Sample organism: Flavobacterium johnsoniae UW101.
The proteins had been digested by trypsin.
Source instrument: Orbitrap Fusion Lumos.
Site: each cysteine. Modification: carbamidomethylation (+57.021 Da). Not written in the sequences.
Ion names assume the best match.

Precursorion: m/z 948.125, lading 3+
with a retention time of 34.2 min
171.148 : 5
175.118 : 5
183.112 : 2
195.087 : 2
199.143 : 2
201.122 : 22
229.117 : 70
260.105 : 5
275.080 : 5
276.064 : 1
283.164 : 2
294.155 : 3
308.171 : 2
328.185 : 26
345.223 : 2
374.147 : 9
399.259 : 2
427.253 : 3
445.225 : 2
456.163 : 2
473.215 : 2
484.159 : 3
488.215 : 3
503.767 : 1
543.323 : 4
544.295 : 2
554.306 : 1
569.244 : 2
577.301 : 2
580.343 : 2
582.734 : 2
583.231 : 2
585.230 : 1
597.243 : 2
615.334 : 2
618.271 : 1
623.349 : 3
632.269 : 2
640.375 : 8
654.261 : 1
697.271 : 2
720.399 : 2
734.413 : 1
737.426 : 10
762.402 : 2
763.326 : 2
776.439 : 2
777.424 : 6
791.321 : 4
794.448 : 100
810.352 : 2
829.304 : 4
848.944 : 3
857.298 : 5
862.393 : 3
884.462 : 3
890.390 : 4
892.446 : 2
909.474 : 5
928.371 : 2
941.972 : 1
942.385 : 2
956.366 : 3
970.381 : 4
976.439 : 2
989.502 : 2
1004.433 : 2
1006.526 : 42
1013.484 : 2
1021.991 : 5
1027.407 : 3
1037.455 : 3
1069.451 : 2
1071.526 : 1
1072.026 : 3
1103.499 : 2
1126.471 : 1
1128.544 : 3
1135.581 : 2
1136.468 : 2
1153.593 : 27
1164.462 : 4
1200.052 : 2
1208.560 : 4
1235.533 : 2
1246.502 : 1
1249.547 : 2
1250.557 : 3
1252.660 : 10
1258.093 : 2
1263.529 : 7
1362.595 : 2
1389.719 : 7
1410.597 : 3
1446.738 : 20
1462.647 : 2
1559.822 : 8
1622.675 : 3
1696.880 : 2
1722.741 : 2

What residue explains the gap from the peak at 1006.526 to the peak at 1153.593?
The residue matching the gap of 147.067 is phenylalanine (F), residue mass 147.068.

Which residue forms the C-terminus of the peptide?
Arginine, symbol R.

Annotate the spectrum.
794.448 → y8
229.117 → b2
1006.526 → y10
1153.593 → y11
328.185 → b3
201.122 → a2
1446.738 → y14
1252.660 → y12
737.426 → y7
374.147 → internal VCN
640.375 → y6
1559.822 → y15
1389.719 → y13
777.424 → y8-NH3
909.474 → y9
171.148 → internal VV-CO
175.118 → y1
275.080 → internal CN
260.105 → internal VC
1021.991 → y19++
543.323 → y5
1208.560 → y22++
884.462 → y17++
1072.026 → y20++ isotope
484.159 → internal CDAH
848.944 → y16++
488.215 → internal EVVC
427.253 → b4
1128.544 → y21++
623.349 → y6-NH3
294.155 → internal GHV
1200.052 → y22-NH3++
473.215 → internal VVCN
989.502 → y10-NH3
1696.880 → y16
199.143 → internal VV
308.171 → internal HLG
195.087 → internal GH
1258.093 → y23++
445.225 → internal HLGH
776.439 → y8-H2O
720.399 → y7-NH3
1013.484 → y19-NH3++
399.259 → a4
892.446 → y9-NH3
1135.581 → y11-H2O
345.223 → y3
577.301 → y11++
276.064 → internal CD
1071.526 → y20++
941.972 → y18++
503.767 → y10++

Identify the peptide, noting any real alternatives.
VEVVCNVCDAHLGHVFPDGPPPTGLR
Assignment confidence: 0.99

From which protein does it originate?
peptide-methionine (R)-S-oxide reductase (Fjoh_2552, A5FGT7), residues 110 to 135.

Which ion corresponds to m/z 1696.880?
m/z 1696.880, ion y16, the last 16 residues (HLGHVFPDGPPPTGLR), charge 1+.

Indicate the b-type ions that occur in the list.
b2, b3 and b4.